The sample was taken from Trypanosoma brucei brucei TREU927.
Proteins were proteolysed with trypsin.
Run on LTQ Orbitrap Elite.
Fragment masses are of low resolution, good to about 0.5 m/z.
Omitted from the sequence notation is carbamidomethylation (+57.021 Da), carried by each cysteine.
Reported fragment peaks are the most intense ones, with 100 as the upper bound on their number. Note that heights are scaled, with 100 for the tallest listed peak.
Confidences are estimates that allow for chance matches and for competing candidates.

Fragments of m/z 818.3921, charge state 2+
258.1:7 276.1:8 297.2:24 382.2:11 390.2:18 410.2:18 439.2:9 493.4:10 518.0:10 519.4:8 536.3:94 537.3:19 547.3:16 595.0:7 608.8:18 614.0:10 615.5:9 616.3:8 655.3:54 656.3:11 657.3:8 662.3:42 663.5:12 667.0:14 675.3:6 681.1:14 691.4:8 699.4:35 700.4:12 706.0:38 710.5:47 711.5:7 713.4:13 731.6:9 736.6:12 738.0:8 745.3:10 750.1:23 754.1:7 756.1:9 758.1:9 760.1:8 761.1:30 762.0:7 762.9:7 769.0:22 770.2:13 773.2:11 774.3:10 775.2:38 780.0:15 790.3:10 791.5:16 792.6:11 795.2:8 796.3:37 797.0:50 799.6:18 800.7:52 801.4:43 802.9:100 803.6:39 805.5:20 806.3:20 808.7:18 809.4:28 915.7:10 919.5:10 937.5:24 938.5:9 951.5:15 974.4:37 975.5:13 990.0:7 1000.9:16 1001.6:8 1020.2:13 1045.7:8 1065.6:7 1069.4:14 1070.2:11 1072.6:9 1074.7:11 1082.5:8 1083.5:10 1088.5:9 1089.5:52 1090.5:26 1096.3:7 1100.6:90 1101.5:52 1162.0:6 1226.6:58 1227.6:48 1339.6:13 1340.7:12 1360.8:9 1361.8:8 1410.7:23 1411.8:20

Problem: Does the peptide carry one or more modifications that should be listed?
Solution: No, none.

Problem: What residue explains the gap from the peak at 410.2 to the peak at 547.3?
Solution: The peaks are 137.1 apart, matching histidine (H) with residue mass 137.1.

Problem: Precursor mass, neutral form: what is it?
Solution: (m/z − 1.00728) × 2 = 1634.770 Da.

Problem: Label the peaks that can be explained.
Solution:
y2 +EK	276.1
y3 +Y	439.2
y4 +P	536.3
y5 +Y	699.4
y7 +FQ	974.4
y8 +D	1089.5
y9 +H	1226.6
y9^2	614.0
y10 +L	1339.6
y11 +A	1410.7
y11^2	706.0
b3 +PQA	297.2
b4 +L	410.2
b5 +H	547.3
b6 +D	662.3
b8 +FQ	937.5
b9 +Y	1100.6
y2-H2O	258.1
b8-H2O	919.5
b9-H2O	1082.5
b9-NH3	1083.5
a4	382.2
a9 or y8-NH3	1072.6
y4 iso1	537.3
b6 iso1	663.5
y5 iso1	700.4
b8 iso1	938.5
y7 iso1	975.5
y8 iso1	1090.5
b9 iso1	1101.5
y9 iso1	1227.6
y10 iso1	1340.7
y11 iso1	1411.8

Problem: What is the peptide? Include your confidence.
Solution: PQALHDFQYPYEK (confidence 99%)

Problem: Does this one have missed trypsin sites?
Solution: None present.

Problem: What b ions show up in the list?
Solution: b3, b4, b5, b6, b8 and b9.

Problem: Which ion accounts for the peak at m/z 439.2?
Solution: m/z 439.2 is assigned as y3, that is, the last 3 residues (YEK), charge 1+.